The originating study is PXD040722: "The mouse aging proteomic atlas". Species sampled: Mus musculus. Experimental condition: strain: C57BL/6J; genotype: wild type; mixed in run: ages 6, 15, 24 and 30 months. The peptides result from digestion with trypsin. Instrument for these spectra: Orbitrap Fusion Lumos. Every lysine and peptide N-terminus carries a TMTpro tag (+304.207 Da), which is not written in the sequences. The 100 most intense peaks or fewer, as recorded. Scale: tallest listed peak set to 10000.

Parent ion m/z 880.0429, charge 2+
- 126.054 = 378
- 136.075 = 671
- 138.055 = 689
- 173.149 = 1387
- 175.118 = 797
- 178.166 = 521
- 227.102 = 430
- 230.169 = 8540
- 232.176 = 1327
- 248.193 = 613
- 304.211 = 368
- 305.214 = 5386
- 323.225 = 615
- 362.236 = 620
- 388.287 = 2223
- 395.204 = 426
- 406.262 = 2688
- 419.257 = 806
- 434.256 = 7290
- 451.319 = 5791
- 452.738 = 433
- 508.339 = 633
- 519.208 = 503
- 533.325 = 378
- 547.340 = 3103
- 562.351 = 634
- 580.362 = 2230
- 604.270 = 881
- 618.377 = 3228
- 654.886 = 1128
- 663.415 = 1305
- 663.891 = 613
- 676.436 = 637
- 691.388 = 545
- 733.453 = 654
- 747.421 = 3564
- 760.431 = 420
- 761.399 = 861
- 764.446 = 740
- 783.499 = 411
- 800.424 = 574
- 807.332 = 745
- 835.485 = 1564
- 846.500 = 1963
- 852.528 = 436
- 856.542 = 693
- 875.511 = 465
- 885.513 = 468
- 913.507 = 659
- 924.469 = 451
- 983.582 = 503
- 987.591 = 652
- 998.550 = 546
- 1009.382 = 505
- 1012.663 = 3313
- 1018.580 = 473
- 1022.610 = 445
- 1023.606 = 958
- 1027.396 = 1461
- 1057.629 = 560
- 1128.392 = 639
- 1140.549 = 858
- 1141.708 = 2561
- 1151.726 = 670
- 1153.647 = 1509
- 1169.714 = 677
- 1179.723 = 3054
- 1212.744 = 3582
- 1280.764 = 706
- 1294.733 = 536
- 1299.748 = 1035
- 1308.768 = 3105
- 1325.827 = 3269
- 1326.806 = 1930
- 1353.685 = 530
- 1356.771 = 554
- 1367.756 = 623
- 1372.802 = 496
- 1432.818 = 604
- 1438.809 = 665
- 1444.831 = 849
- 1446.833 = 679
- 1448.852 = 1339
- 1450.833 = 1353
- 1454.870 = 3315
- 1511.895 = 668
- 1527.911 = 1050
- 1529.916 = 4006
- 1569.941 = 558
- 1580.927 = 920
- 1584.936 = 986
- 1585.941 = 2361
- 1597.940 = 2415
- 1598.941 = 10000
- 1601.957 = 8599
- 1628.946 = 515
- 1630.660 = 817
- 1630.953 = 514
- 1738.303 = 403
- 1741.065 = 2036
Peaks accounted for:
- 451.319: y1 +K
- 580.362: y2 +E
- 1012.663: y3 +K
- 1141.708: y4 +E
- 1212.744: y5 +A
- 1325.827: y6 +L
- 663.415: y6^2
- 434.256: b1 +E
- 547.340: b2 +L
- 618.377: b3 +A
- 747.421: b4 +E
- 1179.723: b5 +K
- 1308.768: b6 +E
- 654.886: b6^2
- 562.351: y2-H2O
- 406.262: a1
- 1151.726: a5
- 1280.764: a6
- 305.214: whole tag
Interpretation: ELAEKEK
Chance of being right: 50%
Close rivals: EIAEKEK (prob. 50%)
The I/L forms fit the peaks equally well.
Measured neutral mass: 1758.071 Da